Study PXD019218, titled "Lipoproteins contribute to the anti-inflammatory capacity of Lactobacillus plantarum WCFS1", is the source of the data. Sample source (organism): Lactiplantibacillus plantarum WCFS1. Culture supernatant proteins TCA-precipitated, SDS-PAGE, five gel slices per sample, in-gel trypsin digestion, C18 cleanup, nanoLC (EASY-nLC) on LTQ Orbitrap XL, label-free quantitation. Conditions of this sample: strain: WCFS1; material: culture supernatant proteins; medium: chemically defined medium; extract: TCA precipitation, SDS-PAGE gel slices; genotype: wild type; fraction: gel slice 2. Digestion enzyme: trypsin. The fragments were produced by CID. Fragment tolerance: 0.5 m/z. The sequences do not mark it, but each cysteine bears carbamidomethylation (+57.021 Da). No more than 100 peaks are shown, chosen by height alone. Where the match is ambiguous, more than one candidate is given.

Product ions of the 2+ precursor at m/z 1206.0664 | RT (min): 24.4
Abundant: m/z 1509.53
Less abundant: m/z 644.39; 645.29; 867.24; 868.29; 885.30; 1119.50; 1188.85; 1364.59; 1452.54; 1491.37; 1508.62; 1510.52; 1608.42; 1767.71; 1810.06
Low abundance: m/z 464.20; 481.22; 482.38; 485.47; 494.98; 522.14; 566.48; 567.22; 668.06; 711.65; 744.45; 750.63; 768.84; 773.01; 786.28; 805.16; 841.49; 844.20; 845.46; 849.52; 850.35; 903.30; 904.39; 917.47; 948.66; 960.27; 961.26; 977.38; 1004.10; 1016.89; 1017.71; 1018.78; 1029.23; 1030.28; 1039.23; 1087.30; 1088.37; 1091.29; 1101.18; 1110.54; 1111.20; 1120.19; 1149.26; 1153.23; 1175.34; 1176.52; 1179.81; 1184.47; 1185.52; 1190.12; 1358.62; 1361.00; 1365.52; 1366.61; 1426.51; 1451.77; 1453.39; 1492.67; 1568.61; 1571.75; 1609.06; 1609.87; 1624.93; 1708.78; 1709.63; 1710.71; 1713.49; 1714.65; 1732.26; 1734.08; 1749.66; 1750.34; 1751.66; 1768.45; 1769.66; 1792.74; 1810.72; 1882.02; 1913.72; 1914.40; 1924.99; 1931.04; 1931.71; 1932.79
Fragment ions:
  481.22 y4+
  644.39 y5+ +Y
  1087.30 y10+
  1364.59 y12+ +YN
  1451.77 y13+ +S
  1508.62 y14+ +G
  1708.78 y16+ +TV
  1810.06 y17+ +T
  1119.50 y22++
  903.30 b10+
  960.27 b11+ +G
  1452.54 b16+
  1767.71 b19+ +DTV
  1931.04 b20+ +Y
  464.20 y4-NH3+
  1184.47 y11-NH3+
  1792.74 y17-NH3+
  786.28 b9-H2O+
  885.30 b10-H2O+
  1749.66 b19-H2O+
  1913.72 b20-NH3+
  904.39 b10+ 13C
  961.26 b11+ 13C
  1185.52 y11-NH3+ 13C
  1365.52 y12+ 13C
  1453.39 b16+ 13C
  1709.63 y16+ 13C
Call: SSPATSATTVGSYNAGDTVYYNGK (99%)
Matched intensity: 33%; Bonds covered: 10 of 23; Protein: Cell wall hydrolase/muramidase (acm2, F9URD9); Protein's organism: Lactiplantibacillus plantarum; Neutral mass: 2410.118 Da; Order not shown by the fragments: P3-A7, T9-V10, Y13-N14, A15-G16, D17-V19, Y21-K24